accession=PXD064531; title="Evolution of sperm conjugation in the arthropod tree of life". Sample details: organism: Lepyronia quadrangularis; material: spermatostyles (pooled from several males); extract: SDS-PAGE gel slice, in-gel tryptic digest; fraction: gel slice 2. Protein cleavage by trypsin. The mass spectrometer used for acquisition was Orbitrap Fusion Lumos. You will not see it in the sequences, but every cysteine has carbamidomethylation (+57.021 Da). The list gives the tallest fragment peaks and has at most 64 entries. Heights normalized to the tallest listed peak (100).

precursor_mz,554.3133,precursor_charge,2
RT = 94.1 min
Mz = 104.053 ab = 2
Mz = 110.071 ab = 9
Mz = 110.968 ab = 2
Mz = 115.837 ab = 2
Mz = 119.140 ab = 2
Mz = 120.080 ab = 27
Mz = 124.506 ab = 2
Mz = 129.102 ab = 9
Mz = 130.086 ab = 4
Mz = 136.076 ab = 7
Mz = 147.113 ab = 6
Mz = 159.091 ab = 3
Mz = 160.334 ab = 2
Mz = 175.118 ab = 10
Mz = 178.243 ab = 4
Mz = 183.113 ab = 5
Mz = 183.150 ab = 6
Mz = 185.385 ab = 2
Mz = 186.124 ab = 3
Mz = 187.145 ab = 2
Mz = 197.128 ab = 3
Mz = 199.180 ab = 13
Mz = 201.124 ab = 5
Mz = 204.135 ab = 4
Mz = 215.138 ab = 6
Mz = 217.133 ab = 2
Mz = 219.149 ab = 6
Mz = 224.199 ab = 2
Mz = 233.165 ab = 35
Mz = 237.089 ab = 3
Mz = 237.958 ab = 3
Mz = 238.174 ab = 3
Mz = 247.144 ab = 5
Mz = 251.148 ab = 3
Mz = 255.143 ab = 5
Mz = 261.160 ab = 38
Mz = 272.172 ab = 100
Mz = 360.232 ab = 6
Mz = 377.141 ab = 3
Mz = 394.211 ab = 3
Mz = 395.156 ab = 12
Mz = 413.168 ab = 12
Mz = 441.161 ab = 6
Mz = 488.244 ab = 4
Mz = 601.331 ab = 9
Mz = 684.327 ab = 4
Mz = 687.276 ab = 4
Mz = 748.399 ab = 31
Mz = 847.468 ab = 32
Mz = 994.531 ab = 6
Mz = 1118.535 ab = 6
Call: unassigned
Measured neutral mass: 1106.612 Da